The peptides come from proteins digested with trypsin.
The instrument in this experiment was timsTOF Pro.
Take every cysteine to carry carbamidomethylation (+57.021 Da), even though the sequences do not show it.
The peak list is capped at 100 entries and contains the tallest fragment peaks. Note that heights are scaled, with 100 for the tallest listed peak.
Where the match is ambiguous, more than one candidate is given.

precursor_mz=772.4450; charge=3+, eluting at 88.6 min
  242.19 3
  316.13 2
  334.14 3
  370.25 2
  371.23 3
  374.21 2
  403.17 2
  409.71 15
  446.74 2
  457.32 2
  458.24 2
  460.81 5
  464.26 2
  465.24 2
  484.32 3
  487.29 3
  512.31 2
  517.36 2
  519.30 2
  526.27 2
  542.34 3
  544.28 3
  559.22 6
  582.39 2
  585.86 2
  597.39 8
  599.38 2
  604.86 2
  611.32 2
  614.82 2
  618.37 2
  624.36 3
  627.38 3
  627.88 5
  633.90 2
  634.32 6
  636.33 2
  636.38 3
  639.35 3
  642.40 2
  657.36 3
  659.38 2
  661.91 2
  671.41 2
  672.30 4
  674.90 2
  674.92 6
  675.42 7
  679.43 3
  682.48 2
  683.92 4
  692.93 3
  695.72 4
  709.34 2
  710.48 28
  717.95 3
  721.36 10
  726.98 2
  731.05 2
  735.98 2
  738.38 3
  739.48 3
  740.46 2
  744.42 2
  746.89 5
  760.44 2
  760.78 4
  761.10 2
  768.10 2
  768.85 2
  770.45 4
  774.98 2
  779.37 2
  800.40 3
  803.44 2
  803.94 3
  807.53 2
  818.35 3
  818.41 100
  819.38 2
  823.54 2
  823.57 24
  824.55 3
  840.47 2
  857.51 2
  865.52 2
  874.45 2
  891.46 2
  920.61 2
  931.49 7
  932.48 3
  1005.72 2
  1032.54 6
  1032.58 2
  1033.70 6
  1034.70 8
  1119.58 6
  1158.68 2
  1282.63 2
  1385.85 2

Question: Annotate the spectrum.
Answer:
- 1032.54: y(9)+
- 1119.58: y(10)+
- 1282.63: y(11)+
- 746.89: y(13)++
- 803.44: y(14)++
- 242.19: b(2)+
- 371.23: b(3)+
- 484.32: b(4)+
- 597.39: b(5)+
- 710.48: b(6)+
- 823.57: b(7)+
- 920.61: b(8)+
- 460.81: b(8)++
- 1033.70: b(9)+
- 517.36: b(9)++
- 642.40: b(11)++
- 738.38: y(13)-NH3++
- 633.90: b(11)-NH3++
- 739.48: b(13)-H2O++
- 374.21: int. PIY
- 487.29: int. LPIY
- 803.94: y(14)++ M+1
- 1034.70: b(9)+ M+1

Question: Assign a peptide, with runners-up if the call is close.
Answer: IKELIILPIYSVLPSDM[Oxidation]QVK
Match confidence: 0.98

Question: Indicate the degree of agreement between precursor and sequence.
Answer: The error is -3.9 ppm relative to the theoretical m/z of 772.4480.